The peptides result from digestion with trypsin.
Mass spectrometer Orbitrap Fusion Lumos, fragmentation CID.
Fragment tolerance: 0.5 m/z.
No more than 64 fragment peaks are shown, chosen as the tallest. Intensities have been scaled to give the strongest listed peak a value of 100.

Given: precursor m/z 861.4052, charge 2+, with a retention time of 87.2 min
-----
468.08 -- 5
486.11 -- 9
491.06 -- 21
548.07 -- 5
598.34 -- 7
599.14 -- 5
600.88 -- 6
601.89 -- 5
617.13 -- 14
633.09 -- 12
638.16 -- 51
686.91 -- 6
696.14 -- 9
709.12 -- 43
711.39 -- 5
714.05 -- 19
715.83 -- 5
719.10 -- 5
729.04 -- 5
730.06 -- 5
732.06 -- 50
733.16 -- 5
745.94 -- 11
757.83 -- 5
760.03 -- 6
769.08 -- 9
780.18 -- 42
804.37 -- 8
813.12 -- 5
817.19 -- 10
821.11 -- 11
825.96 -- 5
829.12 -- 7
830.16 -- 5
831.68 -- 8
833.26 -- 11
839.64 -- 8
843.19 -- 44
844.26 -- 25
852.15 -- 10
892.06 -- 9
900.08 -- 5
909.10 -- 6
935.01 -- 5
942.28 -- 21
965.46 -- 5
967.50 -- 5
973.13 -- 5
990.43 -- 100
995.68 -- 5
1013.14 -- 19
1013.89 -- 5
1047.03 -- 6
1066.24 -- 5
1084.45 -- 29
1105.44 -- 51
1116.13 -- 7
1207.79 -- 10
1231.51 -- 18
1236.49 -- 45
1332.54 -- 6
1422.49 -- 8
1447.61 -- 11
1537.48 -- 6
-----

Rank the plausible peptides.
IADGEMDPIAAFTDQK - secure

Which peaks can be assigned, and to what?
468.08,b5-H2O
486.11,b5
491.06,y4
617.13,b6
638.16,y5
709.12,y6
714.05,b7-H2O
732.06,b7
733.16,b7 isotope
769.08,y14++
780.18,y7
829.12,b8
852.15,precursor-H2O++
942.28,b9
990.43,y9
1013.14,b10
1066.24,b11-H2O
1084.45,b11
1105.44,y10
1231.51,b12
1236.49,y11
1332.54,b13
1422.49,y13
1447.61,b14
1537.48,y14